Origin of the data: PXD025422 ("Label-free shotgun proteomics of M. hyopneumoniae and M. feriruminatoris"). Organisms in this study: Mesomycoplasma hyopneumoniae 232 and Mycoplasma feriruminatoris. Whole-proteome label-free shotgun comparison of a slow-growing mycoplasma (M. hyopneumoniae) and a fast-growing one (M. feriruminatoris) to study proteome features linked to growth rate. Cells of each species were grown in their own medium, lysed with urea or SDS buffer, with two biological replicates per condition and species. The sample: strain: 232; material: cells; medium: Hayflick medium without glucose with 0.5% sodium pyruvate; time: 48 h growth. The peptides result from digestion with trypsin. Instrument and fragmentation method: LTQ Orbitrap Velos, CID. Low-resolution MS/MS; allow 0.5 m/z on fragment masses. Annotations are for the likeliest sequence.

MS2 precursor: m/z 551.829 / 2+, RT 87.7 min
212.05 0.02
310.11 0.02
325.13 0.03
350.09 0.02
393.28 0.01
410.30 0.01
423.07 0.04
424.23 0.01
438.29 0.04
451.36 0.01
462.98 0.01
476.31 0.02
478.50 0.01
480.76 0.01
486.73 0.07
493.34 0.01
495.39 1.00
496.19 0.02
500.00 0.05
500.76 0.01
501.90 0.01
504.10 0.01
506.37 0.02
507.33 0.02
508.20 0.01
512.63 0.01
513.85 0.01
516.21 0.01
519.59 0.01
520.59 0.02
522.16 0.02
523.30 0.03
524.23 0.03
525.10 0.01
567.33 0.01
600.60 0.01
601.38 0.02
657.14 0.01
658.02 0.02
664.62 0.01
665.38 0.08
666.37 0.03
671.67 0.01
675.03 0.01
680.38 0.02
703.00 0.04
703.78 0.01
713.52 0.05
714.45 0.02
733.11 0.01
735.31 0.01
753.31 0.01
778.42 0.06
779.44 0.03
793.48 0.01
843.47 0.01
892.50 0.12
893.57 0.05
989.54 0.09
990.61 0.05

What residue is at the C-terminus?
Lysine [K].

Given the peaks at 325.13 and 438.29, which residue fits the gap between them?
For a gap of 113.16, the match is leucine or isoleucine (L/I), with residue mass 113.08.

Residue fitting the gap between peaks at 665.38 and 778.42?
It works out to 113.04, which fits leucine or isoleucine (L/I) (residue mass 113.08).

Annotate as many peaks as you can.
ion	m/z
y2	310.11
y5	665.38
y6	778.42
y7	892.50
y8	989.54
y8(2+)	495.39
b3	325.13
b4	438.29
b6	680.38
a5	523.30
y5 M+1	666.37
y6 M+1	779.44
y7 M+1	893.57
y8 M+1	990.61

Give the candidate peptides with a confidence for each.
1) IPNLLEIYK, 99%